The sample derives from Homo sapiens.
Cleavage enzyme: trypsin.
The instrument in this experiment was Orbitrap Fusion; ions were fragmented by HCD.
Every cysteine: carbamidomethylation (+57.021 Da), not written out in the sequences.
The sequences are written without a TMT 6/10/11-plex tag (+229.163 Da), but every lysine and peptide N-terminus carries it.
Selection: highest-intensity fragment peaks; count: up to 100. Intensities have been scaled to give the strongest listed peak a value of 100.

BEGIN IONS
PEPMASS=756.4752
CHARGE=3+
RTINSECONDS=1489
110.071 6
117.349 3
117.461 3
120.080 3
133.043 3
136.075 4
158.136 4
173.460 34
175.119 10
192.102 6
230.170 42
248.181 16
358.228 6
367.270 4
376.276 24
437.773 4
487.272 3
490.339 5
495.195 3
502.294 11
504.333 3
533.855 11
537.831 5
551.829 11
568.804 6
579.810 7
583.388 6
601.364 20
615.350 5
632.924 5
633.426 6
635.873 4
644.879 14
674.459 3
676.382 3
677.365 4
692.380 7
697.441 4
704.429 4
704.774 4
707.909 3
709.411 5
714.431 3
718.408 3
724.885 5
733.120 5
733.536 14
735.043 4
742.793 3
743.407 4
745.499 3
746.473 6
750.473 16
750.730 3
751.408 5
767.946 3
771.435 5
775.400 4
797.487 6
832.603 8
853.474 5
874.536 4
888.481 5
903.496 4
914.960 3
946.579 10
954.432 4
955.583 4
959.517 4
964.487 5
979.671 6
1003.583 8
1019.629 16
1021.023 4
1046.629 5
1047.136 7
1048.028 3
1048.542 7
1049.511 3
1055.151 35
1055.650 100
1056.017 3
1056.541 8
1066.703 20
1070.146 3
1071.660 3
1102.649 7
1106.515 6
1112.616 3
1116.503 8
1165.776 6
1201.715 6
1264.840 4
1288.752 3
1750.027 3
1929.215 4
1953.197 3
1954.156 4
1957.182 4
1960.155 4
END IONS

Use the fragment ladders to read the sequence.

The precursor at m/z 756.4752 with charge 3+ has a neutral mass of 2266.404 Da.

y ions: C-terminus first, starting mass water plus a proton (19.018):
y1 376.276: +357.258 = K(+229.16)
y2 733.536: +357.260 = K(+229.16)
y3 832.603: +99.067 = V
y4 979.671: +147.068 = F
y5 1066.703: +87.032 = S
y6 1165.776: +99.073 = V
y7 1264.840: +99.064 = V
Last y ion to whole peptide (MH+): 1002.57 = a gap that this step does not resolve

Series: b; read from: N-terminus; start: a proton (1.007):
b2 674.459: +673.452 = a gap consistent with K(+229.16) + S, after taking off the terminal +229.16
b3 745.499: +71.040 = A
b4 874.536: +129.037 = E
b5 1003.583: +129.047 = E
b6 1102.649: +99.066 = V
b7 1201.715: +99.066 = V
b8 1288.752: +87.037 = S

These steps get as far as [673.452]AEEVVSFVKK, leaving the gaps open.

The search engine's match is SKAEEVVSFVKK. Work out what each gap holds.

673.452 Da is [+229.1629]-SK[+229.1629], whose residues add up to 673.453.
Whole peptide: calculated 2266.407 Da, measured 2266.404.

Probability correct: 0.99
Peaks accounted for:
immonium F: 120.080
whole tag: 230.170
y2^2: 367.270
y1: 376.276
b4^2: 437.773
y4^2: 490.339
b5^2: 502.294
y5^2: 533.855
b6^2: 551.829
y6^2: 583.388
b7^2: 601.364
y7^2: 632.924
y7^2 isotope: 633.426
b8-18^2: 635.873
b8^2: 644.879
b2: 674.459
y8^2: 697.441
b9-18^2: 709.411
b9^2: 718.408
y2: 733.536
b3: 745.499
parent-18^3: 750.473
b10^2: 767.946
y10^2: 797.487
y3: 832.603
b4: 874.536
b11^2: 946.579
y4: 979.671
b5: 1003.583
y5: 1066.703
b6: 1102.649
y6: 1165.776
b7: 1201.715
y7: 1264.840
b8: 1288.752